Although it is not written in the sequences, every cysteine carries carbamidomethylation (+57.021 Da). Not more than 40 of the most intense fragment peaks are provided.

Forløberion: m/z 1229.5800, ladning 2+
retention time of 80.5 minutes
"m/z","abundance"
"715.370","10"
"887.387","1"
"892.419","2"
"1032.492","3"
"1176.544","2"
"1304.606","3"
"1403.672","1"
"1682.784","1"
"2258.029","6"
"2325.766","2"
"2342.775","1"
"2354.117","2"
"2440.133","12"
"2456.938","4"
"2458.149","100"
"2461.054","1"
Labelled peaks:
- 715.37: y6
- 1032.49: y9
- 1176.54: y11
- 1304.61: y12
- 1403.67: y13
- 2258.03: y20
- 892.42: b8
- 2458.15: p
Proposed sequence: TVFGQMLDYVQGSSETPQTDVR (very likely)
Mods: none; Elemental formula: C105H164N28O38S; Error: -1.1 ppm; Matched intensity: 84%; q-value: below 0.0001; Measured neutral mass: 2457.145 Da; Stretches of unproven order: T1-V2, F3-D8, G12-S13, S14-T16, P17-R22

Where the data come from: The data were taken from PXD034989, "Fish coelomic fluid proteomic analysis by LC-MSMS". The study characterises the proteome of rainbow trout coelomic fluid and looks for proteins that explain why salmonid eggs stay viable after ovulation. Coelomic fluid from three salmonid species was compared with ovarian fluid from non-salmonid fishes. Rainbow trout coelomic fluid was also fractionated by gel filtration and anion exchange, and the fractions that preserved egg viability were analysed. Digestion enzyme: trypsin. Source instrument: timsTOF Pro.